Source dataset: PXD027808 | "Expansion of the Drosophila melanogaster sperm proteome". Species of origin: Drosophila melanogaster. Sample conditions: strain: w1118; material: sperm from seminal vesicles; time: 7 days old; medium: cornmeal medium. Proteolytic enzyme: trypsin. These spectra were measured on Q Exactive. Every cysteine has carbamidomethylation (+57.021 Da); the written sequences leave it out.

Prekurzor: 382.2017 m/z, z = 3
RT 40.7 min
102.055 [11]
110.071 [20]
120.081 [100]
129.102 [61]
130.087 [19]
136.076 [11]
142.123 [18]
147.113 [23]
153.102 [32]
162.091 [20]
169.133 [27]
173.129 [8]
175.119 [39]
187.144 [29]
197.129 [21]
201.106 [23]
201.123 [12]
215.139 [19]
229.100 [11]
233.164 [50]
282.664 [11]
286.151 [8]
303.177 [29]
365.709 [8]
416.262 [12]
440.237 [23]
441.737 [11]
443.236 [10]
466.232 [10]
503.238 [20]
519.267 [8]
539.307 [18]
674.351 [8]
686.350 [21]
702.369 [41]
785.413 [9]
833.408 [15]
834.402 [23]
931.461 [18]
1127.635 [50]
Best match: ITPMYVHQR (prob. 99%)
PTMs: none | Formula: C51H81N15O13S | Precursor error: -2.3 ppm | Intensity explained: 31% | Backbone bonds with an ion: 7 of 8 | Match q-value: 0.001 | Precursor neutral mass: 1143.583 Da
Explained peaks:
ion	m/z
Imm-H	110.07
Imm-Y	136.08
y_1	175.12
a_2	187.14
b_2-H2O	197.13
b_2	215.14
y_2-NH3	286.15
y_2	303.18
y_3	440.24
b_4	443.24
y_4	539.31
y_5	702.37
y_6	833.41